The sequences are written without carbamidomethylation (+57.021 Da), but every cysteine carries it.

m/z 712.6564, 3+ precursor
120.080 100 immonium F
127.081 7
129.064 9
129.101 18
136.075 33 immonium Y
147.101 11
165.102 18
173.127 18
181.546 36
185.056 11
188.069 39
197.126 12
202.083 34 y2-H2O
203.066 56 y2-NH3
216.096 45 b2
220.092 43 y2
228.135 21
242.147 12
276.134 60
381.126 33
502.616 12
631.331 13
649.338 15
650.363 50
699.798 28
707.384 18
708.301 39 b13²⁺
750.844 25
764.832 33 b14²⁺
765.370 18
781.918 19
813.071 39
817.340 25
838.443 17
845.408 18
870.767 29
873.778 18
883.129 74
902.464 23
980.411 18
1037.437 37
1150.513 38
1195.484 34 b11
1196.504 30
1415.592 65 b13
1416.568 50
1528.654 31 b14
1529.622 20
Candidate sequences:
- TNYNAGDRSTDYGIFQINS, strong
Chemical formula: C91H134N26O34
Calculated mass: 2134.9556 Da
Matched intensity: 35%
Bond coverage: 5 of 18
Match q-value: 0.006
Protein's organism: Homo sapiens
Observed mass: 2134.947 Da
Order taken from the database: T1-N2, Y3-D11, Y12-G13, F15-I17, N18-S19

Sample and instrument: Organism(s): Homo sapiens. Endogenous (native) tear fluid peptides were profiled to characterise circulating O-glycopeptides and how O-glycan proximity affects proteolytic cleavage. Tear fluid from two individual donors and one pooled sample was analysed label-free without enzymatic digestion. Sample conditions: material: tear fluid; extract: endogenous peptides (10 kDa filtrate). A protease was not used on the sample before the peptides were measured. Instrument: Orbitrap Eclipse, HCD.